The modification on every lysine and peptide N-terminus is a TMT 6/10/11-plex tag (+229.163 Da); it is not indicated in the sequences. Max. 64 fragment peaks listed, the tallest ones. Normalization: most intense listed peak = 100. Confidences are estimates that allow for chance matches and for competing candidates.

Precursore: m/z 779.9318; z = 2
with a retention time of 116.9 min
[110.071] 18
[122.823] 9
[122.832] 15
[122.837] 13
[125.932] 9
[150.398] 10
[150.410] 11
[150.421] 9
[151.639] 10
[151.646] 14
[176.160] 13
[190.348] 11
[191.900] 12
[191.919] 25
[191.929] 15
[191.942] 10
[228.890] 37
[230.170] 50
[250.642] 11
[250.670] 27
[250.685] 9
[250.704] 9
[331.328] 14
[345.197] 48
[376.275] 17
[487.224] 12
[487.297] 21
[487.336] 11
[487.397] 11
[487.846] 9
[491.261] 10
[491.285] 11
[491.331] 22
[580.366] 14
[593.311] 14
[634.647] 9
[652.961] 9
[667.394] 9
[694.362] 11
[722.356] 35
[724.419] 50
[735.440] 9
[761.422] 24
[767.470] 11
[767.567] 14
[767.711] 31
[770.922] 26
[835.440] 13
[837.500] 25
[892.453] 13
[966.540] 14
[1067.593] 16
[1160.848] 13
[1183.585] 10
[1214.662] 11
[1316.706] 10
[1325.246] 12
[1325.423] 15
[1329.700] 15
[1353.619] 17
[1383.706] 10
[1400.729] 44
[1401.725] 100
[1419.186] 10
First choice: DFTELGSGFK
Confidence: 99%
Modifications: only the fixed ones
Error: +2.9 ppm
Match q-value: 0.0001
Protein match: Transcription-repair-coupling factor (mfd, A0AAX0JZ40)
Protein positions: 953-962
Residues whose order the peaks leave open: G8-F9
Peak assignments: 230.17 whole tag | 345.20 b_1+ | 376.28 y_1+ | 580.37 y_3+ | 593.31 b_3+ | 667.39 y_4+ | 694.36 a_4+ | 722.36 b_4+ | 724.42 y_5+ | 770.92 precursor-H2O++ | 835.44 b_5+ | 837.50 y_6+ | 892.45 b_6+ | 966.54 y_7+ | 1067.59 y_8+ | 1183.59 b_9+ | 1214.66 y_9+

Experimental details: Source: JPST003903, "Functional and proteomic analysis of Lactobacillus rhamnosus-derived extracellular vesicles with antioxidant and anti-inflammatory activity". The biological material was derived from Lacticaseibacillus rhamnosus. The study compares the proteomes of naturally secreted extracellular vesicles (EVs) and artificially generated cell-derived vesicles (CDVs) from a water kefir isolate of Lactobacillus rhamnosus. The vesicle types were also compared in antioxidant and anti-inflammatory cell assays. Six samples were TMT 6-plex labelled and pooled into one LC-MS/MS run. Recorded for this sample: strain: BS-Pro-8 (KCTC 15876BP); material: bacterial vesicles (extracellular vesicles and cell-derived vesicles, pooled); method: TMT 6-plex, nano-LC C18, Orbitrap Exploris 480; tmt channels: extracellular vesicles and cell-derived vesicles. Digestion: trypsin. Fragmentation used: HCD.